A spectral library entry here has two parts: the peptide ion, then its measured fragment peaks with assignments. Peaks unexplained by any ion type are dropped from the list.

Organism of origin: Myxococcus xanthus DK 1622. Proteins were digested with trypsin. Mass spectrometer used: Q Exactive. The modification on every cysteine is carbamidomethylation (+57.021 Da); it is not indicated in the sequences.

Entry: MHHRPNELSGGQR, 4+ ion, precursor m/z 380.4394
110.072	41	imm. H
112.088	8	imm. R-NH3
115.051	7	int GG
145.061	4	int SG
152.092	2	y2++
158.092	9	y1-NH3
172.090	8	y3-NH3++
175.119	45	y1
180.603	4	y3++
186.088	3	int GQ
209.115	2	y4++
212.104	3	int PN
241.112	14	a2
252.631	6	y5++
269.106	86	b2
286.151	18	y2-NH3
294.167	7	int HR
301.472	2	b7+++
303.178	33	y2
341.145	3	int PNE
343.172	9	y3-NH3
360.200	36	y3
387.185	25	b6++
400.194	10	y4-NH3
417.221	100	y4
451.706	74	b7++
486.243	18	y5-H2O
497.246	6	int RPNE
504.252	56	y5
508.246	13	b8++
542.757	3	b9-H2O++
562.264	3	b4
902.400	8	b7
Estimated confidence: very high

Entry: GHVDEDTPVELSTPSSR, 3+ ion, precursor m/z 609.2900
169.134	25	int PV-CO
173.129	34	int LS-CO
175.119	15	y1
195.088	27	b2
197.128	26	int PV
201.123	31	int LS
223.622	9	y4++
229.118	13	int VE
265.140	9	y5-H2O++
294.156	15	b3
326.171	27	int PVE
330.166	18	int ELS
368.649	9	b7-H2O++
409.182	8	b4
417.175	15	b8-H2O++
426.179	14	b8++
429.207	13	y4-NH3
446.236	81	y4
538.226	10	b5
547.283	37	y5
634.315	100	y6
653.251	19	b6
736.289	45	b7-H2O
747.399	47	y7
754.298	80	b7
858.430	17	y8-H2O
876.441	56	y8
950.423	26	b9
975.504	12	y9
1079.466	27	b10
Estimated confidence: very high

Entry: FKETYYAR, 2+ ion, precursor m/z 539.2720
84.045	4	imm. E-H2O
84.081	41	imm. K-NH3
101.108	2	imm. K
102.056	3	imm. E
112.087	3	imm. R-NH3
120.081	38	imm. F
136.076	9	imm. Y
158.092	3	y1-NH3
175.119	22	y1
229.129	3	y2-NH3
240.134	6	int KE-H2O
246.155	4	y2
258.145	3	int KE
259.145	6	b2-NH3
276.170	20	b2
392.193	5	y3-NH3
394.163	3	int ETY
405.212	9	b3
409.219	7	y3
456.735	4	y7-H2O++
457.226	5	y7-NH3++
465.737	15	y7++
572.282	12	y4
673.329	42	y5
784.363	11	y6-H2O
802.373	100	y6
930.474	7	y7
Estimated confidence: very high

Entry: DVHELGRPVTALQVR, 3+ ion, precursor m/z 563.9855
143.118	10	int LG-CO
169.134	20	int PV-CO
171.113	13	int LG
175.119	28	y1
187.108	45	a2
197.129	12	int PV
200.139	12	int QV-CO
228.134	34	int QV
237.134	7	int VH
239.114	8	int HE-CO
257.160	5	y2-NH3
267.109	15	int HE
334.151	11	b3-H2O
352.161	22	b3
404.207	5	b7++
456.254	5	int ELGR
481.204	9	b4
492.619	84	y13+++
525.644	5	y14+++
548.833	21	y10++
586.366	6	y5
605.375	65	y11++
660.890	7	y12-H2O++
669.896	100	y12++
687.409	21	y6
738.426	37	y13++
883.535	26	y8
Estimated confidence: very high

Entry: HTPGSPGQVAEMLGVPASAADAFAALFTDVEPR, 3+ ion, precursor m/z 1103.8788
238.119	5	int TPG-H2O
239.114	9	b2
256.130	8	int TPG
272.172	54	y2
283.141	4	int PGQ
327.167	7	int PASA
398.206	8	int PASAA
401.215	18	y3
431.215	6	b9++
466.734	8	b10++
480.221	8	b5
500.284	18	y4
513.231	31	int PASAAD
531.254	16	b11++
596.774	15	b12++
615.310	17	y5
653.319	6	b13++
672.822	8	b14-H2O++
681.828	15	b14++
716.357	22	y6
762.355	7	b8
861.419	10	b9
863.426	45	y7
924.961	8	y18++
932.458	6	b10
976.510	30	y8
1047.546	36	y9
1061.502	21	b11
1118.584	37	y10
1192.542	17	b12
1265.652	26	y11
1305.627	12	b13
1336.693	15	y12
1362.651	22	b14
1433.720	12	a15
1443.705	9	b15-H2O
1444.689	5	b15-NH3
1451.717	18	y13
1461.716	100	b15
1522.757	15	y14
1593.788	7	y15
1680.815	7	y16
1848.914	71	y18
2005.001	5	y20
Estimated confidence: very high

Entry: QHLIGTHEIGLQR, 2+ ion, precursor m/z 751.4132
110.072	26	imm. H
175.118	38	y1
248.114	65	b2-H2O
249.098	100	b2-NH3
251.151	5	int HL
266.124	47	b2
303.177	6	y2
361.198	17	b3-H2O
362.182	58	b3-NH3
379.208	45	b3
473.283	16	y4
475.266	6	b4-NH3
586.369	18	y5
618.858	15	y11++
687.384	6	y12++
742.411	58	precursor-H2O++
742.907	73	precursor-NH3++
852.468	27	y7
953.515	16	y8
992.521	8	y9-H2O
1010.538	93	y9
1012.521	6	b9-NH3
1123.617	67	y10
1236.706	50	y11
Estimated confidence: very high